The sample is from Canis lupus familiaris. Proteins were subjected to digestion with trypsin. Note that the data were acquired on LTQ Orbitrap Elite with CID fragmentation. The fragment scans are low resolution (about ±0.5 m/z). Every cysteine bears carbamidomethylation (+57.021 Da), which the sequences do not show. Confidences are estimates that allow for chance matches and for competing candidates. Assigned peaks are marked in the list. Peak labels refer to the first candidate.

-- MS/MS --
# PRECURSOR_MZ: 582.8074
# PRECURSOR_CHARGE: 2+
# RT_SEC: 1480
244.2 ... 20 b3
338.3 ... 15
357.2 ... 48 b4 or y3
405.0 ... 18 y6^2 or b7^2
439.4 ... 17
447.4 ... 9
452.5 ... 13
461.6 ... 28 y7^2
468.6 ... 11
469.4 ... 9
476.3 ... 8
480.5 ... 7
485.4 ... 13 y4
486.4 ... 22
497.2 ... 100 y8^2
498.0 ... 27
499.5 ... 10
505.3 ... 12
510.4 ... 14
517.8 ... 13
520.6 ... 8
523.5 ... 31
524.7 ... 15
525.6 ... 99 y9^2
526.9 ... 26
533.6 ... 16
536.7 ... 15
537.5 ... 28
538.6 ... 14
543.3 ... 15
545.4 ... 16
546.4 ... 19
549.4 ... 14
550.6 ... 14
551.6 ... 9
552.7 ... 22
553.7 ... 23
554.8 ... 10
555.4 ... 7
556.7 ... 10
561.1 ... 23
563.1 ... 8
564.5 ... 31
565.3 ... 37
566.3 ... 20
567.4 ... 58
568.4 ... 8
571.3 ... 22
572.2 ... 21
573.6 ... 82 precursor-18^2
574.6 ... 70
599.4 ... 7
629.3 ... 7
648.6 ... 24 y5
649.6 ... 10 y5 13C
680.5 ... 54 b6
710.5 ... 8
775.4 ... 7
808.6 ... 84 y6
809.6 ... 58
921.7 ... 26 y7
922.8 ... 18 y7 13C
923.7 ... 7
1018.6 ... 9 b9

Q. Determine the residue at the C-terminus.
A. Lysine (K).

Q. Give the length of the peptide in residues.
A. Residue count: 10.

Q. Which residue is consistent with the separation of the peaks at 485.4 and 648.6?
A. The observed gap, 163.2, agrees with the residue mass of tyrosine (Y), 163.1.

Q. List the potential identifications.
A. DGAICYKPIK - near certain

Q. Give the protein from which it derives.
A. Lymphocyte antigen 75 (CD302, A0A8C0N6J1), residues 1508 to 1517 (not unique: other genes encoding it, 1).